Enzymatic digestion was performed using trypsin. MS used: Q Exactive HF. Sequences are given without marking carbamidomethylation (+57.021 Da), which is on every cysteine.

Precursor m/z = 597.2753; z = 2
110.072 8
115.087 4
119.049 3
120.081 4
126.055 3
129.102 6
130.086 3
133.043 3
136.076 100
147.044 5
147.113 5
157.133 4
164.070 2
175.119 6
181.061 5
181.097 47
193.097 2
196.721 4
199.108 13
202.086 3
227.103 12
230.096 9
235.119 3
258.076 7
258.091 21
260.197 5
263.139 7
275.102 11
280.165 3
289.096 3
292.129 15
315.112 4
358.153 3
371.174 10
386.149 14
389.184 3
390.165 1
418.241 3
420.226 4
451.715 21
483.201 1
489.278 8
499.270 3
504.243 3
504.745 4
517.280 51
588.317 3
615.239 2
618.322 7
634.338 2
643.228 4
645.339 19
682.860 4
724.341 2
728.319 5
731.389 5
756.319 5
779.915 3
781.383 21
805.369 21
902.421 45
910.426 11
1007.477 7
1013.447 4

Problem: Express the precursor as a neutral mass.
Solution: Result 1192.536 Da; calc: (m/z − 1.00728) × 2.

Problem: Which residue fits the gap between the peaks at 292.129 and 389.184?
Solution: gap=97.055; residue=proline (P); residue mass=97.053

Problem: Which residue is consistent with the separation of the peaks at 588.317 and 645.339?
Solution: Measured gap 57.022 versus residue mass 57.021: a match to glycine (G).

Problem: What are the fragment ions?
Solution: y1 (147.11), y2 (260.20), y3 (420.23), y4 (517.28), y5 (588.32), y6 (645.34), y7 (805.37), y8 (902.42), y8++ (451.72), b2 (292.13), b3 (389.18), y1-H2O (129.10), y1-NH3 (130.09), y4-H2O (499.27), y9-NH3 (1013.45), b2-NH3 (275.10), b3-H2O (371.17), b7-H2O (756.32), int. PC-CO (230.10), int. PC (258.09), int. CGA (289.10), int. PCG (315.11), int. QPC (386.15), int. PCGAP (483.20), int. PCGAPC (643.23), Imm-C(cam) (133.04), Imm-Y (136.08)

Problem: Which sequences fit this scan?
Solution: YQPCGAPCLK [0.99]

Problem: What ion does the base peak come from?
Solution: The identity of the m/z 136.076 peak is Imm-Y: the immonium ion of tyrosine.

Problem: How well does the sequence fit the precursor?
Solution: The computed m/z is 597.2757; the error is therefore -0.7 ppm.

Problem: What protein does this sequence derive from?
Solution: Mucin-5B (MUC5B, Q9HC84), residues 1168 to 1177.

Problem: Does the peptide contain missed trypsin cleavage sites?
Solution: No.